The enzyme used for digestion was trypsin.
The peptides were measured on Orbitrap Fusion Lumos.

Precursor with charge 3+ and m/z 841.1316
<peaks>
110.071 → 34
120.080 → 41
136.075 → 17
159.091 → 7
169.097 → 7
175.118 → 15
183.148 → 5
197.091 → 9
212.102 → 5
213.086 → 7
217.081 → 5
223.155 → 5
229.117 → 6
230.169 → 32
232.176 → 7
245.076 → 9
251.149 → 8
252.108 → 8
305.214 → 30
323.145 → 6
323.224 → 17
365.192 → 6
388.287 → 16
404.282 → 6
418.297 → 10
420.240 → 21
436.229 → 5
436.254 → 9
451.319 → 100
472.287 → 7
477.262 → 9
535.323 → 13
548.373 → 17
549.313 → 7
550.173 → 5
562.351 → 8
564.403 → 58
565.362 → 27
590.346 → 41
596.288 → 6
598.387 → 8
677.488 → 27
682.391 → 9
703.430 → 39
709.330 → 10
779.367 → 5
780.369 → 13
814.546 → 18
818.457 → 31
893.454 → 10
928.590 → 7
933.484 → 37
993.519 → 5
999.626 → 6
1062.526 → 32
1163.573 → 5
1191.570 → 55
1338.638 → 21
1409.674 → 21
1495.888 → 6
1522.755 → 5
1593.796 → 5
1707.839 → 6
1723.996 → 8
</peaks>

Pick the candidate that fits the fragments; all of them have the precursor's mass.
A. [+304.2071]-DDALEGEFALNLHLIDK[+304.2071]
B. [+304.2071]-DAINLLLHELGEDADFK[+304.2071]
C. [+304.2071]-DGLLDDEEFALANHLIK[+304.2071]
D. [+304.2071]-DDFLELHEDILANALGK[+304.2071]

[+304.2071]-DGLLDDEEFALANHLIK[+304.2071], choice C. How many b and y ions match? 2 for A, 3 for B, 19 for C and 2 for D.

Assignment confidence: confident, 99%
Assignments: Imm-H (110.071), Imm-F (120.080), DE-CO internal (217.081), HL-CO internal (223.155), LD internal (229.117), DE internal (245.076), HL internal (251.149), NH internal (252.108), tag ion (305.214), ANH internal (323.145), NHL internal (365.192), b1 (420.240), LANH internal (436.229), y1 (451.319), b2 (477.262), a3 (562.351), y2 (564.403), b3 (590.346), y3 (677.488), b4 (703.430), y4 (814.546), b5 (818.457), y5 (928.590), b6 (933.484), y6 (999.626), b7 (1062.526), a8 (1163.573), b8 (1191.570), b9 (1338.638), b10 (1409.674), b11 (1522.755), b12 (1593.796), b13 (1707.839)